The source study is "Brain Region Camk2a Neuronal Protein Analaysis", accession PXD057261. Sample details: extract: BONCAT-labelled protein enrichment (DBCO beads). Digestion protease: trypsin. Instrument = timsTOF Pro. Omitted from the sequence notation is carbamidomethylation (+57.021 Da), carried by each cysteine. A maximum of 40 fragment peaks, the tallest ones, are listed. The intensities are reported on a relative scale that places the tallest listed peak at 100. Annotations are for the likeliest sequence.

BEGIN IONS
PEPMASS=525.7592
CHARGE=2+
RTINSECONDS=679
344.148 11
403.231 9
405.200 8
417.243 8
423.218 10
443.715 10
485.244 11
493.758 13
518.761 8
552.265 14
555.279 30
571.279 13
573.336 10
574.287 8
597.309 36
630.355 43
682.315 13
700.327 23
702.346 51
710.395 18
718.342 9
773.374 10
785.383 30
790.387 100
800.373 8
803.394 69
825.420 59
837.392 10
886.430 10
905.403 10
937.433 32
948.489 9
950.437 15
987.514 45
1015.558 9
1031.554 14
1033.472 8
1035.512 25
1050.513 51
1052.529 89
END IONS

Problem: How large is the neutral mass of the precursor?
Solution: 1049.504 Da, found by subtracting 1.00728 from the m/z and multiplying the difference by 2.

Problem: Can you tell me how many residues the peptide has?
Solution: 9 amino acid residues.

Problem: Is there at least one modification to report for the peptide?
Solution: Yes, the peptide is modified: oxidation on M2.

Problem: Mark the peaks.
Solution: {"y3 +EIR": 417.24, "y5 +GV": 573.34, "y6 +G": 630.36, "y7 +C": 790.39, "y8 +M[Oxidation]": 937.43, "precursor-CH4SO 2+": 493.76, "precursor": 1050.51}

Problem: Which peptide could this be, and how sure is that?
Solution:
* LM[Oxidation]CGGVEIR [99%]

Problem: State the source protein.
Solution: Synaptojanin-1 (Synj1, Q8CHC4), residues 182 to 190.

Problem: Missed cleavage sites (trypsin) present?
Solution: Zero missed sites.

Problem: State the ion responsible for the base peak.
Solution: For m/z 790.387, the assignment is y7: the last 7 residues (CGGVEIR), charge 1+.

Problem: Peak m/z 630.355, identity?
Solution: m/z 630.355, ion y6, the last 6 residues (GGVEIR), charge 1+.